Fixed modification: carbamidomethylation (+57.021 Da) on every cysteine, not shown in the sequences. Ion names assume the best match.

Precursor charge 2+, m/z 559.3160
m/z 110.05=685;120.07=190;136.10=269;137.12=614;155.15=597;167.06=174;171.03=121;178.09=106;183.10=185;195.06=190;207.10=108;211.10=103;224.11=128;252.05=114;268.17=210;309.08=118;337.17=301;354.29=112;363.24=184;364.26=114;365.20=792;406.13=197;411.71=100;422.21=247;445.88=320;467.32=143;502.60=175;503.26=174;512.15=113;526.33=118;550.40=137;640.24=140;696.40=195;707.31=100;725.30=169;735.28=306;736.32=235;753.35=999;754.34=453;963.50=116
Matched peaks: y1 (155.15), y2 (268.17), y6 (696.40), y8++ (445.88), y10++ (503.26), b2 (171.03), b5 (422.21), b10 (963.50), y1-H2O (137.12), b8-H2O (735.28), a4 (337.17), y3 or b4 (365.20), y7 or b8 (753.35), precursor-H2O++ (550.40), imm. H (110.05), imm. F (120.07)
Assignment: LGGHGPSFPLK[Label:13C(6)15N(2)]
Confidence: high
Other possibilities: none in contention
Elemental formula: C46[13C]6H80N12[15N]2O13
Theoretical neutral mass: 1116.6171 Da
Mass error: +0.3 ppm
Cleavages seen: 6 of 10
Organism: Homo sapiens
Order not shown by the fragments: H4-G5, P6-P9

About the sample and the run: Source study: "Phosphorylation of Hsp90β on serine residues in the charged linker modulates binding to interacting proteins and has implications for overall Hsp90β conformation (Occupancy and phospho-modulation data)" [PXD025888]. The sample was sourced from Homo sapiens. Analysis was carried out on Orbitrap Fusion. Fragment tolerance: 0.5 m/z.